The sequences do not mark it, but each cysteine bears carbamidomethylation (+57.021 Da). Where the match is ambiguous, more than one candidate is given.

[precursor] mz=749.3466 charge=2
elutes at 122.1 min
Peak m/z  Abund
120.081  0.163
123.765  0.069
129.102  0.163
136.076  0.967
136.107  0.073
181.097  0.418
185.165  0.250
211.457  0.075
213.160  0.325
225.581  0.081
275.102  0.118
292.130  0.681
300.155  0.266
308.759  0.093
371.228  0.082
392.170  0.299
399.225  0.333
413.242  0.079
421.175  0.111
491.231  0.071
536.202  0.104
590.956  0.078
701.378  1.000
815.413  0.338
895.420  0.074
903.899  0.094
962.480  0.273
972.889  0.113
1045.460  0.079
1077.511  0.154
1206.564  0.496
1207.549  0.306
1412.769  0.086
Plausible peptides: {"YQEDFNPLVRGC": "99%"}
Mass error: +4.6 ppm
Matched intensity: 68%
Taxon: Homo sapiens
Matched peaks:
mz,ion
120.081,imm. F
136.076,imm. Y
185.165,internal-LV-CO
213.160,internal-LV
275.102,b2-NH3
292.130,b2
392.170,y3
421.175,b3
491.231,y4
536.202,b4
701.378,y6
815.413,y7
962.480,y8
1077.511,y9
1206.564,y10

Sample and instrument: Species of origin: Homo sapiens. Sample details: material: colorectal tissue, microdissected cells (FFPE); clinical group: normal mucosa. Fragmented by HCD.